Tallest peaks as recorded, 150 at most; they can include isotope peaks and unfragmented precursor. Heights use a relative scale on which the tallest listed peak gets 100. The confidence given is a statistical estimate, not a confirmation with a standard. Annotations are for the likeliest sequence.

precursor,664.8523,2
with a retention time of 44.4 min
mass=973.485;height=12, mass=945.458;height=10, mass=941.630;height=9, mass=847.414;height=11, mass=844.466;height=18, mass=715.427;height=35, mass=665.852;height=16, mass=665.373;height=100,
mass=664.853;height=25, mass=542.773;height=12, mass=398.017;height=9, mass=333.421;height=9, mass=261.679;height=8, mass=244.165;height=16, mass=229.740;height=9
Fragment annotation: 244.165 = y2 +PK, 715.427 = y6, 844.466 = y7 +E, 542.773 = y9-NH3^2, 664.853 = parent^2
Proposed peptide: LNQEEPARFPK
Match probability: 90%
Modifications: none; Molecular formula: C59H93N17O18; Calculated mass: 1327.6884 Da; Cleavages seen: 3 of 10; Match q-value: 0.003; Measured neutral mass: 1327.690 Da; Residues the ladder does not order: L1-E4, P6-F9, P10-K11

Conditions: The sample analysed here came from Mus musculus. Proteins were subjected to digestion with trypsin. Acquired on Orbitrap Exploris 480 with HCD.